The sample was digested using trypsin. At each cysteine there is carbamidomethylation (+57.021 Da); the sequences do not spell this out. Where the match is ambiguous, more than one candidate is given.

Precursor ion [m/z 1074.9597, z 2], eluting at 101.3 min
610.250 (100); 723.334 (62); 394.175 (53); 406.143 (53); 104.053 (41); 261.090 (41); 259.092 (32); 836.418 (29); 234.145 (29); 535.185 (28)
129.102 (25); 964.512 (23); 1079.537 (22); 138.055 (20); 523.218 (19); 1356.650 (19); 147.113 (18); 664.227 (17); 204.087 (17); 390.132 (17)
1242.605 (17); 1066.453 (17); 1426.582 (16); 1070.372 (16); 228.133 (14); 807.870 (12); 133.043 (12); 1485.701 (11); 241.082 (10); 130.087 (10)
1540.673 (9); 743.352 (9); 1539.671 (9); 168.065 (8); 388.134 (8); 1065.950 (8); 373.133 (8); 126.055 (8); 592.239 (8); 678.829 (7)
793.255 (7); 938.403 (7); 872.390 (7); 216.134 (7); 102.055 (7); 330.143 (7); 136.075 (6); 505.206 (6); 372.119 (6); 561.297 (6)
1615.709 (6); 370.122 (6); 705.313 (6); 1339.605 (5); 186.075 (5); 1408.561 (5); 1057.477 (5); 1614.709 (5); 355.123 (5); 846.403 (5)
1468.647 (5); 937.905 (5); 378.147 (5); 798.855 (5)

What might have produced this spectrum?
  [Gln->pyro-Glu]-QYMEEENYDKIISECSK (prob. 0.99)

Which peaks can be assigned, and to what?
y(5) (610.250); y(6) (723.334); y(3) (394.175); b(3) (406.143); imm. M (104.053); internal ME (261.090); internal EE (259.092); y(7) (836.418); y(2) (234.145); b(4) (535.185); y(1)-H2O (129.102); y(8) (964.512); y(9) (1079.537); y(4) (523.218); y(11) (1356.650); y(1) (147.113); b(5) (664.227); internal MEE (390.132); y(10) (1242.605); precursor-NH3²⁺ (1066.453); b(11) (1426.582); b(8) (1070.372); y(13)²⁺ (807.870); imm. C(cam) (133.043); y(12) (1485.701); internal EE-H2O (241.082); y(1)-NH3 (130.087); b(12) M+1 (1540.673); y(12)²⁺ (743.352); b(12) (1539.671); b(3)-H2O (388.134); precursor-H2O²⁺ (1065.950); internal EEN (373.133); y(5)-H2O (592.239); y(11)²⁺ (678.829); y(15)²⁺ M+1 (938.403); y(14)²⁺ (872.390); y(2)-H2O (216.134); imm. E (102.055); imm. Y (136.075); y(4)-H2O (505.206); internal MEE-H2O (372.119); b(11)-H2O (1408.561); internal EEN-H2O (355.123); y(15)²⁺ (937.905); a(3) (378.147)

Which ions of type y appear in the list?
y1, y2, y3, y4, y5, y6, y7, y8, y9, y10, y11, y12, y13, y14 and y15.

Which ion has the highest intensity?
Identity of m/z 610.250: y(5) - the last 5 residues (SECSK), charge 1+.